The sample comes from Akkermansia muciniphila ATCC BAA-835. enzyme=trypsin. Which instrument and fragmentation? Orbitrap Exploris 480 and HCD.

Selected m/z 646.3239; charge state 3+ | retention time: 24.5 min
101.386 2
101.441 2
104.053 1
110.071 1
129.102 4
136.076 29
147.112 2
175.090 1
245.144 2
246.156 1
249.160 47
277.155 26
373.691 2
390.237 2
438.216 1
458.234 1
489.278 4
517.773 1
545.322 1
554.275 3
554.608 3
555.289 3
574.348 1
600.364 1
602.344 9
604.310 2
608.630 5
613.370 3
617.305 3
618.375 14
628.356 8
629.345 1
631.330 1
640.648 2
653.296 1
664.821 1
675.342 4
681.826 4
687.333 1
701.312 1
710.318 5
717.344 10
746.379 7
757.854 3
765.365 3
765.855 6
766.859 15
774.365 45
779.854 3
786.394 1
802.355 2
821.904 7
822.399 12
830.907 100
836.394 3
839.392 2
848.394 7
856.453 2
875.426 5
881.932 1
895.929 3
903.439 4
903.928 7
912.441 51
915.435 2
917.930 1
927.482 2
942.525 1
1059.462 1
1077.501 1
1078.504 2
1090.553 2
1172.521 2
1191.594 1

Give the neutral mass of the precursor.
Neutral mass = 3 × (m/z − 1.00728) = 1935.950 Da.

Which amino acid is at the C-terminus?
Lysine, K.

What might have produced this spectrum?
{"IYLNAERCVEAADRGEK": 0.99}

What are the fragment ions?
y1-H2O at 129.10 | imm Y at 136.08 | y1 at 147.11 | y4++ at 245.14 | a2 at 249.16 | b2 at 277.16 | y7++ at 373.69 | b3 at 390.24 | y8++ at 438.22 | y4 at 489.28 | y15+++ at 554.28 | y15+++ isotope at 554.61 | y5 at 604.31 | y16+++ at 608.63 | y11++ at 617.31 | p-NH3+++ at 640.65 | y6 at 675.34 | y12++ at 681.83 | b6-NH3 at 687.33 | y13++ at 717.34 | y7 at 746.38 | y14-H2O++ at 765.37 | y14-NH3++ at 765.86 | y14++ at 774.37 | y15-H2O++ at 821.90 | b15-H2O++ at 822.40 | y15++ at 830.91 | y8 at 875.43 | b16++ at 895.93 | y16-H2O++ at 903.44 | y16-NH3++ at 903.93 | y16++ at 912.44 | y10 at 1077.50 | b10 at 1191.59